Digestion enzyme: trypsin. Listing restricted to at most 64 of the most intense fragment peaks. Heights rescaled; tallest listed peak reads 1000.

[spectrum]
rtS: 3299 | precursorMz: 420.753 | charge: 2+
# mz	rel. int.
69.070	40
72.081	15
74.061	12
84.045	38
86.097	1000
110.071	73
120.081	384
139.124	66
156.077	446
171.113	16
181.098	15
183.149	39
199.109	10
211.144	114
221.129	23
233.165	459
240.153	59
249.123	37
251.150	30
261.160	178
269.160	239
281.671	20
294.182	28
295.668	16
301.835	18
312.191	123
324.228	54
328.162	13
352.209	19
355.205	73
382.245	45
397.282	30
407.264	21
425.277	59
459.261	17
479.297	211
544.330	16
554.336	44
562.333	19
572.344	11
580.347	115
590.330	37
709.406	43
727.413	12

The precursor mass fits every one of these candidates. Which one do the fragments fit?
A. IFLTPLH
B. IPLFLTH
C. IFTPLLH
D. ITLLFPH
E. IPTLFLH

C, which is IFTPLLH. Matched ions (b and y): 6 for A, 4 for B, 10 for C, 2 for D and 7 for E.

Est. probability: 99%
Labelled peaks: y1 at 156.08, y2 at 269.16, y3 at 382.25, y4 at 479.30, y4++ at 240.15, y5 at 580.35, y6 at 727.41, b2 at 261.16, b4 at 459.26, b5 at 572.34, y2-H2O at 251.15, y5-H2O at 562.33, y5-H2O++ at 281.67, y6-H2O at 709.41, y6-H2O++ at 355.21, b5-H2O at 554.34, a2 at 233.17, internal-TP-CO at 171.11, internal-TP-H2O at 181.10, internal-PL-CO at 183.15, internal-TP at 199.11, internal-PL at 211.14, internal-FT-CO at 221.13, internal-FT at 249.12, internal-TPL-H2O at 294.18, internal-TPL at 312.19, internal-PLL at 324.23, internal-TPLL at 425.28, imm T at 74.06, imm L/I at 86.10, imm H at 110.07, imm F at 120.08